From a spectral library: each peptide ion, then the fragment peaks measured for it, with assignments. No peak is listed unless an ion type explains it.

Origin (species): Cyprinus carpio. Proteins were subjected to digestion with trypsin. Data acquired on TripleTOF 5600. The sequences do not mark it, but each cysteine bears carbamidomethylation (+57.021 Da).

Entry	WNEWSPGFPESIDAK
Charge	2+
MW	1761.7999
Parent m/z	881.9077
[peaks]
159.091 17 W immonium
284.099 24 b2-NH3+
301.134 13 b2+
316.128 9 internal EW
333.171 13 y3+
413.150 24 b3-NH3+
430.176 31 b3+
533.300 17 y5+
542.245 22 internal PESID
599.219 7 b4-NH3+
759.392 66 y7+
963.466 20 y9+
1004.430 11 b8+
1060.530 100 y10+
1147.555 43 y11+
1333.630 26 y12+
1462.682 9 y13+
How sure: 99%

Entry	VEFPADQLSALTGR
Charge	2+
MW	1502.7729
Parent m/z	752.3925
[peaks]
120.080 12 F immonium
175.122 3 y1+
215.140 5 internal LT
229.117 33 b2+
333.185 8 y3+
376.187 9 b3+
412.185 7 internal PADQ
517.308 8 y5+
525.265 5 internal PADQL
564.805 28 y11++
604.338 24 y6+
638.334 21 y12++
717.413 12 y7+
845.484 30 y8+
943.474 6 y9-NH3+
960.525 27 y9+
1013.524 5 y10-H2O+
1031.540 19 y10+
1128.602 100 y11+
1257.638 3 y12-H2O+
1275.664 18 y12+
How sure: 99%

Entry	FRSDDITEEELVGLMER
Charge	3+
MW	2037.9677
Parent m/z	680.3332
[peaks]
120.082 32 F immonium
175.116 18 y1+
304.158 22 y2+
548.296 18 y4+
605.310 100 y5+
621.264 18 b5+
704.383 68 y6+
817.450 23 y7+
937.446 13 y16-H2O++
946.476 27 y16++
964.442 18 b8+
How sure: 99%